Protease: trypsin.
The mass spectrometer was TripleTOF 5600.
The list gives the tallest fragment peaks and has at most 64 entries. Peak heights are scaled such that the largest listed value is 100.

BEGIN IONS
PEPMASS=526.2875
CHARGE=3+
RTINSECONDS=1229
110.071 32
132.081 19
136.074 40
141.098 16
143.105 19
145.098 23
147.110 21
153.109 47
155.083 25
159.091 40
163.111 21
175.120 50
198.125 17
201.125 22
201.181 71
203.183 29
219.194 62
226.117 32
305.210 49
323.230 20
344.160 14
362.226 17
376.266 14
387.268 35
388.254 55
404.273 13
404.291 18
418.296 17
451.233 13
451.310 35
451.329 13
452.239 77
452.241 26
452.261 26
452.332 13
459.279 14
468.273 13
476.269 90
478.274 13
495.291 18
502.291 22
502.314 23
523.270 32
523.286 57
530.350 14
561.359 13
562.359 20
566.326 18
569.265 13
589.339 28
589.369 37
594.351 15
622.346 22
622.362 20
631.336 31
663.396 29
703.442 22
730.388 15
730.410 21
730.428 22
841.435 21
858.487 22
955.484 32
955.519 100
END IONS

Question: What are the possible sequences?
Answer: (+304.21)-M(+15.99)AVPQVEDIVR - high, 99%

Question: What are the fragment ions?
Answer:
  175.12 y(1) +R
  387.27 y(3) +IV
  502.29 y(4) +D
  631.34 y(5) +E
  730.41 y(6) +V
  858.49 y(7) +Q
  955.52 y(8) +P
  478.27 y(8)++
  452.24 b(1) +(+304.21)-M(+15.99)
  523.29 b(2) +A
  622.35 b(3) +V
  841.44 y(7)-NH3
  459.28 b(2)-CH4SO
  495.29 a(2)
  594.35 a(3)
  305.21 whole tag